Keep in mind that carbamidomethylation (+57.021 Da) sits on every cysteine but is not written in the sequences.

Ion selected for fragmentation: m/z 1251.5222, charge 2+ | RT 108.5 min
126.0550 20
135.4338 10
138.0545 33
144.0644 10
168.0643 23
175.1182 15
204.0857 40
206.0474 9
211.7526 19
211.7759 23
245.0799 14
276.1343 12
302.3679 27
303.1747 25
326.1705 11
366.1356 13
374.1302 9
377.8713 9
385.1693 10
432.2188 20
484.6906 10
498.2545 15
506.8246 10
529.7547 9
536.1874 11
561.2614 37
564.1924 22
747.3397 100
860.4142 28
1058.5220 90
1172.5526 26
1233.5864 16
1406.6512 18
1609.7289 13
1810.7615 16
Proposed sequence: GDEDFQSDSDSFNPTLWEEQR, probability 99%
Mods: none
Explained intensity: 55%
Bonds covered: 11 of 20
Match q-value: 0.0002
Neutral mass: 2501.030 Da
Assigned peaks:
y1 175.1182
internal DE 245.0799
internal FQ 276.1343
y2 303.1747
y3 432.2188
y4 561.2614
b5 564.1924
y5 747.3397
y6 860.4142
y8 1058.5220
y9 1172.5526
y11 1406.6512
y15 1810.7615

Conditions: The study covers Mus musculus and Rattus norvegicus. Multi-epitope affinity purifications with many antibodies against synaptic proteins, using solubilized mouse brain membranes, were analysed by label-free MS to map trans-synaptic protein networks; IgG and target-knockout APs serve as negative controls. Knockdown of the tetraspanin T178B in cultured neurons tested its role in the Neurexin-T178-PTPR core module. The protease used was trypsin. The peptide ions were fragmented by HCD.